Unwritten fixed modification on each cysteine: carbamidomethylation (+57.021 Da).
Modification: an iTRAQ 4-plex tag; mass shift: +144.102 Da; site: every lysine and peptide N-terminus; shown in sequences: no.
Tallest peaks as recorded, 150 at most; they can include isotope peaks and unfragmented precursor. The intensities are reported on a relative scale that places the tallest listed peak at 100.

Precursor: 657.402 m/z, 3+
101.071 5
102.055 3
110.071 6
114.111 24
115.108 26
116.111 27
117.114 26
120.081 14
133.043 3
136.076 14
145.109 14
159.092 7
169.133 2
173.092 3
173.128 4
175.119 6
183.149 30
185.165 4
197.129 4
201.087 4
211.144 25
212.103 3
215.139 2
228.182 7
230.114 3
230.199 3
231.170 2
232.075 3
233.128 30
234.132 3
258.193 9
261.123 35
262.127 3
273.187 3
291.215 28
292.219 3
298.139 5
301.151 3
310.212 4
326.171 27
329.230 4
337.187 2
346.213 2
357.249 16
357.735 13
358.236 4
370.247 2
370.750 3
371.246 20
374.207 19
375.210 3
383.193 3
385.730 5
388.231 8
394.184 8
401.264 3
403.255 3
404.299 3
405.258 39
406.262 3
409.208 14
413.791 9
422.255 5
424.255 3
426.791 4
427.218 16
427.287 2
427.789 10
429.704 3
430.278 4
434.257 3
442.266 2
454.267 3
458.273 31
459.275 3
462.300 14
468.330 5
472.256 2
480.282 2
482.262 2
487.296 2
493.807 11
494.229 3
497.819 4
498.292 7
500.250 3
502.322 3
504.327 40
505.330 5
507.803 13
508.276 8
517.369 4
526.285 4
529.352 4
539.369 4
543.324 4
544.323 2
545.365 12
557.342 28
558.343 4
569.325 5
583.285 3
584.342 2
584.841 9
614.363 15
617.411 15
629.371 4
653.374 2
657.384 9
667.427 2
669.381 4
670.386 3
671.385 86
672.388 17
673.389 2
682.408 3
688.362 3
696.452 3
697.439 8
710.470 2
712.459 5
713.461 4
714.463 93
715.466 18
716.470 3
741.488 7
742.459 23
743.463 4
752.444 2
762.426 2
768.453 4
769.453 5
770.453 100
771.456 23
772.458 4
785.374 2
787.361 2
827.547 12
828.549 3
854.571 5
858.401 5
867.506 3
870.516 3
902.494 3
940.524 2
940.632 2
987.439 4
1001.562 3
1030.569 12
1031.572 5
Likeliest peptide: IAEVGGVPYLLPLVNK (prob. 99%)
PTMs: only the fixed ones; Share of listed intensity explained: 68%; Bond coverage: 15 of 15; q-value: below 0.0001; Stretches of unproven order: none
Peak labels:
| m/z | ion |
|---|---|
| 102.055 | Imm-E |
| 114.111 | reporter ion |
| 115.108 | reporter ion |
| 116.111 | reporter ion |
| 117.114 | reporter ion |
| 136.076 | Imm-Y |
| 145.109 | tag ion |
| 169.133 | int(VP-CO) |
| 173.092 | int(AE-CO) |
| 183.149 | int(LP-CO) |
| 197.129 | int(VP) |
| 201.087 | int(AE) |
| 211.144 | int(LP) |
| 230.199 | a1 |
| 233.128 | int(PY-CO) |
| 234.132 | int(PY-CO) isotope |
| 258.193 | b1 |
| 261.123 | int(PY) |
| 262.127 | int(PY) isotope |
| 291.215 | y1 |
| 292.219 | y1 isotope |
| 310.212 | int(PLV) |
| 329.230 | b2 |
| 357.735 | y5^2 |
| 358.236 | y5^2 isotope |
| 374.207 | int(PYL) |
| 375.210 | int(PYL) isotope |
| 388.231 | y2-NH3 |
| 405.258 | y2 |
| 406.262 | y2 isotope |
| 424.255 | int(PLVN) |
| 430.278 | a3 |
| 458.273 | b3 |
| 459.275 | b3 isotope |
| 487.296 | y3-NH3 |
| 504.327 | y3 |
| 505.330 | y3 isotope |
| 557.342 | b4 |
| 558.343 | b4 isotope |
| 584.342 | int(PYLLP) |
| 614.363 | b5 |
| 617.411 | y4 |
| 653.374 | b6-H2O |
| 671.385 | b6 |
| 672.388 | b6 isotope |
| 673.389 | b6 2nd isotope |
| 697.439 | y5-NH3 |
| 714.463 | y5 |
| 715.466 | y5 isotope |
| 716.470 | y5 2nd isotope |
| 742.459 | a7 |
| 743.463 | a7 isotope |
| 752.444 | b7-H2O |
| 770.453 | b7 |
| 771.456 | b7 isotope |
| 772.458 | b7 2nd isotope |
| 827.547 | y6 |
| 828.549 | y6 isotope |
| 867.506 | b8 |
| 940.632 | y7 |
| 1030.569 | b9 |
| 1031.572 | b9 isotope |

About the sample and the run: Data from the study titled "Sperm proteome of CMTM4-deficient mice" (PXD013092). Sample organism: Mus musculus. The sample: material: sperm; itraq mix: Cmtm4 knockout and wild type. Digest: trypsin. Acquisition was done on Q Exactive.